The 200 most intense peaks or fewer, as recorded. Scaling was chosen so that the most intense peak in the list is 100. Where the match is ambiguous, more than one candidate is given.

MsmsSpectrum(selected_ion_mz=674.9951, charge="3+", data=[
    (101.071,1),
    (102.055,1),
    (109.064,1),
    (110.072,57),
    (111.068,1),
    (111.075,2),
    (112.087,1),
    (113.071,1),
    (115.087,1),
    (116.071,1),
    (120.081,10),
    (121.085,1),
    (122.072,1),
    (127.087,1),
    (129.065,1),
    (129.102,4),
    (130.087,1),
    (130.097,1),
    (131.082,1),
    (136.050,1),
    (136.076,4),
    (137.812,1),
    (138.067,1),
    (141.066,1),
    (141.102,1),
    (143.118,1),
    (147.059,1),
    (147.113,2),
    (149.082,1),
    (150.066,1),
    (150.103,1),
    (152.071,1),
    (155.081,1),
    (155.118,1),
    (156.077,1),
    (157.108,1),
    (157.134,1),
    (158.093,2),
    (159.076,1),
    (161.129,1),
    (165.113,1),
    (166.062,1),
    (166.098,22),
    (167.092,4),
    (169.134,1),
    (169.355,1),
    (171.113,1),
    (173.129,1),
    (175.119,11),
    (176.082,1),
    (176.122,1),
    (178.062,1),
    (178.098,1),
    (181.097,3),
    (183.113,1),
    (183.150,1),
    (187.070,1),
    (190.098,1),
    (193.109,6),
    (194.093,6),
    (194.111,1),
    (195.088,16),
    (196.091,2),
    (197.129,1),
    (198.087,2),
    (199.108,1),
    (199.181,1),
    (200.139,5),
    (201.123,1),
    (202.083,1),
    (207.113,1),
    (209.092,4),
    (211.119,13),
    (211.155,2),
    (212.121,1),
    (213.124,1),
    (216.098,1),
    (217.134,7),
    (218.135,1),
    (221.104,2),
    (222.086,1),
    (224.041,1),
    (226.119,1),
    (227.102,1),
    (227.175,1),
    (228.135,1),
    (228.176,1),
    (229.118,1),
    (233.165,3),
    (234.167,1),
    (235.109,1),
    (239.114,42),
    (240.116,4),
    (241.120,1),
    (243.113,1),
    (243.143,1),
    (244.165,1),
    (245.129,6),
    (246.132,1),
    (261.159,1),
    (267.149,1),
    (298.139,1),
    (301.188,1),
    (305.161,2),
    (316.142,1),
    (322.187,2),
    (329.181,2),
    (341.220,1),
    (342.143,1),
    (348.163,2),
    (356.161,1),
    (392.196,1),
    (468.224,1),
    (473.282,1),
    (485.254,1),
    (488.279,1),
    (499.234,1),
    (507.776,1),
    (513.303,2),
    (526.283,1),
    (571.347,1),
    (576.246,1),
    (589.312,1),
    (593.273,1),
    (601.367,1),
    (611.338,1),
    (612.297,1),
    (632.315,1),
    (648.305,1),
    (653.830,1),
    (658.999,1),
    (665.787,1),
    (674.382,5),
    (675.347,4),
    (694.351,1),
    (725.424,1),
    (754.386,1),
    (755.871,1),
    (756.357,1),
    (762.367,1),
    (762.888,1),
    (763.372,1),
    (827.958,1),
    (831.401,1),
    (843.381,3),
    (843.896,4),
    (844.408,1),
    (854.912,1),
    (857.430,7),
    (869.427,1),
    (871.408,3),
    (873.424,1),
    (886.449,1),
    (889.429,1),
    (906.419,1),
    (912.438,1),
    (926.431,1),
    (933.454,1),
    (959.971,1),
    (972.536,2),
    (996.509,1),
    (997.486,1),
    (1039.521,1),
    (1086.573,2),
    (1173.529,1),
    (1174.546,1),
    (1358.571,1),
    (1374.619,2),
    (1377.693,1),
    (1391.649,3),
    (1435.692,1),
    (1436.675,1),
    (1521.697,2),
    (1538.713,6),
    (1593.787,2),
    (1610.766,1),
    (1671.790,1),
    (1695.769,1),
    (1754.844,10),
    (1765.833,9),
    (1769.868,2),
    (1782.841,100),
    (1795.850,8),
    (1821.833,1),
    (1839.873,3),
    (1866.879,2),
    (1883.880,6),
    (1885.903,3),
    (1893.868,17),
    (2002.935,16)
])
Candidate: none found

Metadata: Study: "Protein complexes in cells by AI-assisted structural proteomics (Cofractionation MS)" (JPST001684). Organism: Bacillus subtilis subsp. subtilis str. 168. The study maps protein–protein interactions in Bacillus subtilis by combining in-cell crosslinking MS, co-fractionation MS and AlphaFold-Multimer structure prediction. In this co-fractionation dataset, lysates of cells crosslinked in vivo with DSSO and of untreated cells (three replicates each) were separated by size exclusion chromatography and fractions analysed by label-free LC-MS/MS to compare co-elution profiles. The sample: strain: 168. enzyme=trypsin. Mass spectrometer: Q Exactive.